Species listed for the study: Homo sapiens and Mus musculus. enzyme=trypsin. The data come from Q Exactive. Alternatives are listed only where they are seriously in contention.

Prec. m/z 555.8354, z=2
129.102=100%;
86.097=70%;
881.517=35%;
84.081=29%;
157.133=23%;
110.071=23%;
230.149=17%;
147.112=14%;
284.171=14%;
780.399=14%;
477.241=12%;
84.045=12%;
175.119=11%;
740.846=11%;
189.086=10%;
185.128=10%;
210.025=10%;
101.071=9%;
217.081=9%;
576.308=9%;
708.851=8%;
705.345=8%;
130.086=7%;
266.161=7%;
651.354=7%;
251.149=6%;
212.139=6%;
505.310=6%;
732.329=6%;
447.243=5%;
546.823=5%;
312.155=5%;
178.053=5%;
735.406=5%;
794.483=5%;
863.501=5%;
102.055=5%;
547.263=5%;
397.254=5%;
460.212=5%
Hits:
1. TKSGNILLHK [99%]
Modified residues: none | Chemical formula: C49H87N15O14 | Theoretical neutral mass: 1109.6557 Da | Error: +0.5 ppm | Order not shown by the fragments: G4-L7
Assignments: K-17 immonium at 84.081, L/I immonium at 86.097, H immonium at 110.071, y1-18 at 129.102, y1-17 at 130.086, y1 at 147.112, b2-18 at 212.139, b2 at 230.149, y2-18 at 266.161, y2 at 284.171, y3 at 397.254, y9^2 at 505.310, parent-18^2 at 546.823, y7 at 794.483, y8-18 at 863.501, y8 at 881.517